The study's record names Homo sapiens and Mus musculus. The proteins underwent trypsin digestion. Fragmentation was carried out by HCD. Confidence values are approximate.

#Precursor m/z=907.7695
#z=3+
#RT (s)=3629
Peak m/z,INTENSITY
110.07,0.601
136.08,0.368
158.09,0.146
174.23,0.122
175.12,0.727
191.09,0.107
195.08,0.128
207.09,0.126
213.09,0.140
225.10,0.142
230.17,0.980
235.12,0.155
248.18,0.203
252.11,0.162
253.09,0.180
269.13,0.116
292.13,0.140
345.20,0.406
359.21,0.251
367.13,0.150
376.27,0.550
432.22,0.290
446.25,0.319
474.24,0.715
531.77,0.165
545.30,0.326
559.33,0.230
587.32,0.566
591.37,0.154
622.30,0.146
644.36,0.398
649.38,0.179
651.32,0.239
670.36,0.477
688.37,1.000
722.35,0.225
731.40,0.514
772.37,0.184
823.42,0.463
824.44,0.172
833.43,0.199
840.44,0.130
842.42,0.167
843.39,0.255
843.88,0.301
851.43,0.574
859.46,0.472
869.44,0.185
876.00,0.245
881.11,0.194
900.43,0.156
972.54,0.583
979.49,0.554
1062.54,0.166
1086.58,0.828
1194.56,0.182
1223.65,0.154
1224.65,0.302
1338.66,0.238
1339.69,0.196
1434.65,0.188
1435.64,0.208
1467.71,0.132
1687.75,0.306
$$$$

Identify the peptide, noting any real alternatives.
[+229.1629]-N[+0.9840]ELTYQM[+15.9949]EQDHNLQSVLQER, very high

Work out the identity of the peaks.
175.12,y(1)
432.22,y(3)
545.30,y(4)
644.36,y(5)
731.40,y(6)
859.46,y(7)
972.54,y(8)
1086.58,y(9)
1223.65,y(10)
1338.66,y(11)
345.20,b(1)
474.24,b(2)
587.32,b(3)
688.37,b(4)
851.43,b(5)
979.49,b(6)
158.09,y(1)-NH3
842.42,y(7)-NH3
670.36,b(4)-H2O
833.43,b(5)-H2O
1434.65,b(10)-CH4SO
446.25,a(2)
559.33,a(3)
225.10,internal-DH-CO
252.11,internal-HN
253.09,internal-DH
292.13,internal-YQ
110.07,imm H
136.08,imm Y
230.17,whole tag
1435.64,b(10)-CH4SO isotope

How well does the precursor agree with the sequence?
Calculation gives m/z 907.7711, hence an error of -1.8 ppm.